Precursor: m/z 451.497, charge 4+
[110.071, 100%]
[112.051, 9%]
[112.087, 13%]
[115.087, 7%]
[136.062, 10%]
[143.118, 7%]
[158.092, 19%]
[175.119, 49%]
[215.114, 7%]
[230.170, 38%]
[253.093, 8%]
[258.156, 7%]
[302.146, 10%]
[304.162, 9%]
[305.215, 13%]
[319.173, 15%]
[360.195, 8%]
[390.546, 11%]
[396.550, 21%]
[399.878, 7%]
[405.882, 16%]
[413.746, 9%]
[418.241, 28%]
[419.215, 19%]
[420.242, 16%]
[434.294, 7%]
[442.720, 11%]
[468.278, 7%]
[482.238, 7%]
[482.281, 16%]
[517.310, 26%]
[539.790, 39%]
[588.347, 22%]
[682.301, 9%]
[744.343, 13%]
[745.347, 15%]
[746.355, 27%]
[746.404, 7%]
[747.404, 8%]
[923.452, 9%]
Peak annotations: immonium H 110.071; immonium R-17 112.087; y1-17 158.092; y1 175.119; y2-17 215.114; int HD 253.093; y3-17 302.146; intact tag 305.215; y3 319.173; b6(3+) 360.195; b7(3+) 405.882; b4(2+) 413.746; y4 418.241; b5(2+) 482.281; y5 517.310; b6(2+) 539.790; y6 588.347
Assignment: [TMTpro]-RVEHHDHAVVSGR (99%)
Explained intensity: 59%; From protein: Apoptosis-inducing factor 1, mitochondrial (AIFM1, O95831); Residues: 451-463; Species: Homo sapiens

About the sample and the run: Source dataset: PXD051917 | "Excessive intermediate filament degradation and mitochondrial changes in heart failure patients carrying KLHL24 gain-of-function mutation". Sample origin: Homo sapiens. The digest was prepared with trypsin. How were the spectra acquired? On Orbitrap Exploris 480, using HCD.